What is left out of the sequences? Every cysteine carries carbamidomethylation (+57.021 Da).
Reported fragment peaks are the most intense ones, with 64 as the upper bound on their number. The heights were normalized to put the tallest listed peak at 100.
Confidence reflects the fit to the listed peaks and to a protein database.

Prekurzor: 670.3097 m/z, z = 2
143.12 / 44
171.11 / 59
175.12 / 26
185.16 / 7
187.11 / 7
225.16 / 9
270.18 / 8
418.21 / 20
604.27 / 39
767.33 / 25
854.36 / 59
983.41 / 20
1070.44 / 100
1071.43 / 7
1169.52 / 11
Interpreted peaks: y1 (175.12), y4 (418.21), y6 (604.27), y7 (767.33), y8 (854.36), y9 (983.41), y10 (1070.44), y11 (1169.52), b2 (171.11), b3 (270.18), a2 (143.12), int(VS) (187.11)
Top candidate: GLVSESYGEGADR (confident)
Modifications: none
Molecular formula: C55H86N16O23
Error: -0.2 ppm
Explained intensity: 95%
Cleavages seen: 8 of 12
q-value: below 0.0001

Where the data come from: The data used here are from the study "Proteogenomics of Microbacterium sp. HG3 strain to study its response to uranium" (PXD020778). The sample analysed here came from Microbacterium sp. The sample: strain: HG3. Protease: trypsin. Instrument of acquisition: Q Exactive HF.